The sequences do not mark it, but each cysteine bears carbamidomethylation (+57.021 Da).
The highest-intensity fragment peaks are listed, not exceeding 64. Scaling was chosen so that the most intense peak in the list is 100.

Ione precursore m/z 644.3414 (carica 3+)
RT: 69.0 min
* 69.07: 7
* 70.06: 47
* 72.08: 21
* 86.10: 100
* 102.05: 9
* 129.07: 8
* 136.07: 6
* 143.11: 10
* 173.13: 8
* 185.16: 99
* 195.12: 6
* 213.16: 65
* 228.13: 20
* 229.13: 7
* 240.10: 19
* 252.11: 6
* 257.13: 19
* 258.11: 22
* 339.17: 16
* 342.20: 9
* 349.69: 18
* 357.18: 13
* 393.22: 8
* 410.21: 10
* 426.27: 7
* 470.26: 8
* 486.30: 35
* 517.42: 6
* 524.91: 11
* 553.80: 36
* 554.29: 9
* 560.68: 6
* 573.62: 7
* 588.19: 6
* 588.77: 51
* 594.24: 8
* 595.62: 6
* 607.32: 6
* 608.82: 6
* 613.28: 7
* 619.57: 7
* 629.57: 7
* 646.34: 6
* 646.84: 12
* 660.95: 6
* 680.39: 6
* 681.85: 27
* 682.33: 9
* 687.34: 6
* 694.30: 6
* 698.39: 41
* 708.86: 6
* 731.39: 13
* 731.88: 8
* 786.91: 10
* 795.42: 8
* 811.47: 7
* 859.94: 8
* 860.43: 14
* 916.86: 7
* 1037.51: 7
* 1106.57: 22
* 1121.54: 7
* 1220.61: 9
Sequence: IVEQVAANPT(-18.01)DIPDPITR (0.65); else IVEQVAANPTD(-18.01)IPDPITR (0.20)
These differ only in where the modification sits.
Protein: Copper-containing nitrite reductase (aniA, I3R6L2)
Annotation, taking the likeliest candidate: y_4 at 486.30; y_6 at 698.39; y_6++ at 349.69; y_7 at 811.47; y_10 at 1106.57; y_10++ at 553.80; y_11 at 1220.61; y_12++ at 646.34; y_13++ at 681.85; y_14++ at 731.39; y_15++ at 795.42; y_16++ at 859.94; b_2 at 213.16; b_3 at 342.20; b_4 at 470.26; y_15-NH3++ at 786.91; a_2 at 185.16; int. QV at 228.13; int. EQ-H2O at 240.10; int. AAN at 257.13; int. EQ at 258.11; int. VEQ-H2O at 339.17; int. VEQ at 357.18; imm(P) at 70.06; imm(V) at 72.08; imm(L/I) at 86.10; y_16++ isotope at 860.43

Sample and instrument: The sample was sourced from Haloferax mediterranei ATCC 33500. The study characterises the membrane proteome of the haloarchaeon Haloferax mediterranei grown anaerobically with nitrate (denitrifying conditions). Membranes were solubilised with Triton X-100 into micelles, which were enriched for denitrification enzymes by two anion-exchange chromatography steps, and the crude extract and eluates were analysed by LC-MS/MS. Sample conditions: strain: R-4 (ATCC 33500); material: membrane fraction (detergent micelles); genotype: wild type; treatment: anaerobic with 50 mM nitrate (denitrifying); time: 6 days anaerobic incubation; medium: 20% salt water with 0.5% yeast extract; extract: Triton X-100 solubilised membrane proteins; method: reversed-phase peptide LC, positive ESI QTOF, Auto MS/MS. The sample was digested using trypsin. Fragment ions were generated by CID.